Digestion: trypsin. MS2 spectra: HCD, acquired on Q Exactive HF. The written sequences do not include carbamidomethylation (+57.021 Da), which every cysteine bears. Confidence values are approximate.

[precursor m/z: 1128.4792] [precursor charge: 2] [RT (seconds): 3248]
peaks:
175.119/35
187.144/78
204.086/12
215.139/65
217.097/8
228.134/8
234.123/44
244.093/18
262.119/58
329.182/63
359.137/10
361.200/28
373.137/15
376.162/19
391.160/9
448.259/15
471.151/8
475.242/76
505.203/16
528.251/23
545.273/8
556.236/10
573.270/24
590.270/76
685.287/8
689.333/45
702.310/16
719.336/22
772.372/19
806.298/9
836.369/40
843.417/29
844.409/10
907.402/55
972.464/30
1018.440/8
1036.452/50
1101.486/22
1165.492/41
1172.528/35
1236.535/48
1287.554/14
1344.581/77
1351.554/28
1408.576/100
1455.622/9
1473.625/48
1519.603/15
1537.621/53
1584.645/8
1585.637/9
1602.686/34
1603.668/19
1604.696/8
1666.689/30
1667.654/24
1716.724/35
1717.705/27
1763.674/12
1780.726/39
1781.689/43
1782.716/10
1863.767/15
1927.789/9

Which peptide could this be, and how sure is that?
TLNFNEEGDAEEAM[Oxidation]VDNWR - 99%

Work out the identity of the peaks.
175.12 -> y1; 187.14 -> a2; 215.14 -> b2; 228.13 -> LN internal; 234.12 -> NF-28 internal; 244.09 -> NE internal; 262.12 -> NF internal; 329.18 -> b3; 361.20 -> y2; 373.14 -> NEE internal; 376.16 -> NFN internal; 391.16 -> FNE internal; 475.24 -> y3; 505.20 -> NFNE internal; 573.27 -> b5-17; 590.27 -> y4; 689.33 -> y5; 702.31 -> b6-17; 719.34 -> b6; 772.37 -> y6-64; 836.37 -> y6; 907.40 -> y7; 1018.44 -> y8-18; 1036.45 -> y8; 1165.49 -> y9; 1172.53 -> y10-64; 1236.54 -> y10; 1287.55 -> y11-64; 1344.58 -> y12-64; 1351.55 -> y11; 1408.58 -> y12; 1473.63 -> y13-64; 1519.60 -> y13-18; 1537.62 -> y13; 1602.69 -> b15-64; 1666.69 -> b15; 1780.73 -> y15; 1863.77 -> y16-64; 1927.79 -> y16

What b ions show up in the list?
b2, b3, b6 and b15.

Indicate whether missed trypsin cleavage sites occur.
Zero.

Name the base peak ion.
What appears at m/z 1408.576 is y12, namely the last 12 residues (GDAEEAMVDNWR), charge 1+.

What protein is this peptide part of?
Carbonic anhydrase 2 (Ca2, P00920), residues 227 to 245.